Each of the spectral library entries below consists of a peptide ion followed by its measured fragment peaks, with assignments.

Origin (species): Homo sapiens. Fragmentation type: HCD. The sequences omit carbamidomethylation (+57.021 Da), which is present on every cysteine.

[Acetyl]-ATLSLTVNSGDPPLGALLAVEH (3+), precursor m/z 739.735
mz:102.056 ab:1 E immonium
mz:110.072 ab:10 H immonium
mz:120.081 ab:6
mz:129.103 ab:4
mz:136.076 ab:5
mz:147.114 ab:4
mz:156.077 ab:31 y1
mz:169.098 ab:1
mz:173.129 ab:7 int LS-CO
mz:183.113 ab:3 int LS-H2O
mz:183.149 ab:6 int PL-CO
mz:185.130 ab:2 int AL
mz:187.145 ab:7 int TL-CO
mz:197.093 ab:9 b2-H2O
mz:197.129 ab:2 int TL-H2O
mz:201.124 ab:23 int LS
mz:202.083 ab:5 int NS
mz:211.145 ab:4 int PL
mz:214.120 ab:4 int VN
mz:215.104 ab:26 b2
mz:215.138 ab:7 int TL
mz:229.119 ab:13 int VE
mz:245.080 ab:3
mz:249.099 ab:2
mz:260.088 ab:3 int SGD
mz:267.111 ab:8 y2-H2O
mz:268.168 ab:3 int PLG
mz:273.073 ab:4
mz:280.203 ab:1
mz:282.182 ab:7
mz:284.161 ab:14 int TLS-H2O
mz:285.120 ab:12 y2
mz:296.198 ab:2
mz:300.161 ab:1
mz:300.192 ab:8 a3
mz:302.173 ab:6 int TLS
mz:308.198 ab:5 int PPL
mz:310.177 ab:20 b3-H2O
mz:310.211 ab:2
mz:313.141 ab:1
mz:315.167 ab:2 int TVN
mz:328.188 ab:25 b3
mz:339.203 ab:2 int PLGA
mz:342.204 ab:4
mz:356.122 ab:2
mz:357.106 ab:5
mz:365.219 ab:5 int PPLG
mz:374.132 ab:10 int NSGD
mz:379.201 ab:7
mz:383.231 ab:4
mz:384.190 ab:9 y3
mz:397.208 ab:35 b4-H2O
mz:415.220 ab:14 b4
mz:426.279 ab:2
mz:436.256 ab:4 int PPLGA
mz:443.251 ab:1
mz:452.288 ab:2 int PLGAL
mz:455.229 ab:12 y4
mz:456.172 ab:1
mz:473.200 ab:2
mz:496.278 ab:5
mz:497.274 ab:2
mz:510.296 ab:26 y10(2+)
mz:528.306 ab:2 b5
mz:549.339 ab:4 int PPLGAL
mz:549.822 ab:2 y11-H2O(2+)
mz:558.826 ab:100 y11(2+)
mz:568.313 ab:9 y5
mz:574.244 ab:4
mz:593.327 ab:2
mz:611.342 ab:19 b6-H2O
mz:629.358 ab:6 b6
mz:630.230 ab:2
mz:630.351 ab:1
mz:662.422 ab:4
mz:681.393 ab:4 y6
mz:690.836 ab:2
mz:701.268 ab:4
mz:710.413 ab:8 b7-H2O
mz:733.464 ab:7
mz:752.434 ab:4 y7
mz:756.356 ab:1
mz:772.307 ab:9
mz:809.457 ab:19 y8
mz:832.531 ab:7
mz:864.516 ab:2
mz:885.391 ab:7
mz:922.535 ab:4 y9
mz:923.524 ab:2
mz:956.428 ab:7
mz:961.576 ab:10
mz:1019.594 ab:17 y10
mz:1021.577 ab:1
mz:1057.472 ab:11
mz:1106.572 ab:1
mz:1116.647 ab:36 y11
mz:1170.553 ab:4
mz:1205.626 ab:1
mz:1288.685 ab:2 y13
mz:1375.699 ab:1
ID confidence: firm